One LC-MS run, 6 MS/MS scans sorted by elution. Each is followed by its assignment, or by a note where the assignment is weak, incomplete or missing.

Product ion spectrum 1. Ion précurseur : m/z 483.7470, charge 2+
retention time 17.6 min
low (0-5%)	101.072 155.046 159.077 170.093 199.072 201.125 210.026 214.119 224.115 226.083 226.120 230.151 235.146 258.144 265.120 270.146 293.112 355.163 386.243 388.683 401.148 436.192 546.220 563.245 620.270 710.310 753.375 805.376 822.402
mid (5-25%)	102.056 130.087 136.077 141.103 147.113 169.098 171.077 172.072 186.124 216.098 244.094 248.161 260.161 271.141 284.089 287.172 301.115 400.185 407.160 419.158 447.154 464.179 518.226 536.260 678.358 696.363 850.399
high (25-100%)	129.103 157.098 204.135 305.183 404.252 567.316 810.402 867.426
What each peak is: no assignments
Potential peptides: unknown

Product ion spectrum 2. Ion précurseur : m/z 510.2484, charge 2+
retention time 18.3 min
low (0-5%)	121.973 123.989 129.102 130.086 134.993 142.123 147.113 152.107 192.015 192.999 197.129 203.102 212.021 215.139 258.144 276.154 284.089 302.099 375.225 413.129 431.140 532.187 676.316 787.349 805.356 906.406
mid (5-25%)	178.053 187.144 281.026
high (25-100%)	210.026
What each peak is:
129.102 y1-H2O+
130.086 y1-NH3+
147.113 y1+
187.144 a2+
197.129 b2-H2O+
215.139 b2+
258.144 y2-H2O+
276.154 y2+
375.225 y3+
676.316 y5+
787.349 y6-H2O+
805.356 y6+
906.406 y7+
Potential peptides:
  LTED(+57.02)EVEK, long shot, 20%
  LTEDE(+57.02)VEK, long shot, 15%
The doubt is over which residue is modified.

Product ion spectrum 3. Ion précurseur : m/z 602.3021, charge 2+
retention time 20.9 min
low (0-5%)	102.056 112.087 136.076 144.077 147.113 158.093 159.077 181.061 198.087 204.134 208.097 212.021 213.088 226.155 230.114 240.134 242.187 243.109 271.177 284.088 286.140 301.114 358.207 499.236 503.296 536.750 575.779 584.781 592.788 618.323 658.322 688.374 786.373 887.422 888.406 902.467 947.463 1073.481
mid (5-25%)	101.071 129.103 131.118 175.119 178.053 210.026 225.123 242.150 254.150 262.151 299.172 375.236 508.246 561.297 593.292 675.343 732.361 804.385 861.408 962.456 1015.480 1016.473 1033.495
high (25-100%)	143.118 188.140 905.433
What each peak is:
101.071 imm(Q)
102.056 imm(E)
112.087 imm(R-NH3)
143.118 a1+
158.093 y1-NH3+
175.119 y1+
230.114 internal-QT
262.151 y2+
271.177 a2+
299.172 b2+
301.114 internal-ENG
358.207 y3-NH3+
375.236 y3+
508.246 y9-H2O++
561.297 y5+
593.292 prec-H2O++
658.322 y6-NH3+
675.343 y6+
786.373 y7-H2O+
804.385 y7+
887.422 y8-H2O+
888.406 y8-NH3+
905.433 y8+
1015.480 y9-H2O+
1016.473 y9-NH3+
1033.495 y9+
Potential peptides:
  (+57.02)-LQTENGELSR, likely, 75%

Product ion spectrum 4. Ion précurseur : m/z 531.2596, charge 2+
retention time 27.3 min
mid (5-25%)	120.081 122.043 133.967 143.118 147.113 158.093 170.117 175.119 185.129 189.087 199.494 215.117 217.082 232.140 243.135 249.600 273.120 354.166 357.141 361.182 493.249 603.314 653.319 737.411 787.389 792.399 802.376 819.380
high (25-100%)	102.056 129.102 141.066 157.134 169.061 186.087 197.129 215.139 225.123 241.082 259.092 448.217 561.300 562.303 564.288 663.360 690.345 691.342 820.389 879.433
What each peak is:
102.056 a1+
158.093 y1-NH3+
175.119 y1+
215.139 a2+
225.123 b2-H2O+
243.135 b2+
354.166 b3-H2O+
361.182 y2+
448.217 y3+
561.300 y4+
690.345 y5+
819.380 y6+
Potential peptides:
  ELEEISE(+57.02)R, long shot, 35%
  ELEELSE(+57.02)R, long shot, 35%
These differ only by I and L, which have the same mass.

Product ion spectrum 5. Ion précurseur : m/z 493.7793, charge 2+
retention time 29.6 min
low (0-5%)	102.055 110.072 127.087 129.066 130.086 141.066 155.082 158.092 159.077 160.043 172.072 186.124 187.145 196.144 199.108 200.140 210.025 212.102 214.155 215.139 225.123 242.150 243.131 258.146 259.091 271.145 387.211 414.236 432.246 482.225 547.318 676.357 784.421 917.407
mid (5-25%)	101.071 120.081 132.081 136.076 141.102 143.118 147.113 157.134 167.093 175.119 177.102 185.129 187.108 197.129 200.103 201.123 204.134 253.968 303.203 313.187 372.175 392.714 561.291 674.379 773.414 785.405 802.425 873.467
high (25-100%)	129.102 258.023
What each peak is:
101.071 imm(Q)
102.055 imm(E)
157.134 a2+
185.129 b2+
186.124 y1-H2O+
187.108 y1-NH3+
204.134 y1+
303.203 y2+
313.187 b3+
372.175 internal-LEE
392.714 y6-H2O++
414.236 y3-H2O+
432.246 y3+
561.291 y4+
674.379 y5+
784.421 y6-H2O+
785.405 y6-NH3+
802.425 y6+
873.467 y7+
Potential peptides:
  IAQLEEVK(+57.02), toss-up, 50%
  IAQLEE(+57.02)VK, long shot, 10%
The doubt is over which residue is modified.

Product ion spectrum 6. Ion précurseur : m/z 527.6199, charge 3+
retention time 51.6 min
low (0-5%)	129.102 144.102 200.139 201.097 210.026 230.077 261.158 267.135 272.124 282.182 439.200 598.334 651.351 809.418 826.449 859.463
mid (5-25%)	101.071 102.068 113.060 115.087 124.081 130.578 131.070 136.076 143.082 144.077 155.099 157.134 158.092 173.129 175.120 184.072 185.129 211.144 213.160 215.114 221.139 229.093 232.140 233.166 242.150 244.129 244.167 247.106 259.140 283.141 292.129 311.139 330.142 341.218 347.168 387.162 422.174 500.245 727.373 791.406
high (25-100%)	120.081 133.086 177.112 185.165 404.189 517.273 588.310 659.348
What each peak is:
101.071 imm(Q)
115.087 internal-AA-CO
120.081 imm(F)
136.076 imm(Y)
143.082 internal-AA
157.134 internal-IA-CO
158.092 y1-NH3+
175.120 y1+
185.129 internal-IA
185.165 a2+
213.160 b2+
230.077 internal-GD(+57.02)
242.150 internal-IQ
259.140 y4++
292.129 internal-QY
311.139 internal-YF
330.142 y2-NH3+
341.218 b3+
347.168 y2+
387.162 y3-NH3+
404.189 y3+
439.200 internal-QYF
500.245 y4-NH3+
517.273 y4+
588.310 y5+
651.351 b5+
659.348 y6+
791.406 b7-H2O+
809.418 b7+
859.463 y8+
Potential peptides:
  VIQYFASIAAIGD(+57.02)R, likely, 70%

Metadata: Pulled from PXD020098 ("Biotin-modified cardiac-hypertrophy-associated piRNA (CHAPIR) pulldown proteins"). Source organism: Mus musculus. Experimental condition: material: cardiomyocytes; treatment: biotinylated CHAPIR piRNA pull-down; time: 48 h after transfection; extract: streptavidin bead pull-down, whole gel lane. Protein digestion was performed with trypsin. Tandem mass spectra were obtained on Q Exactive.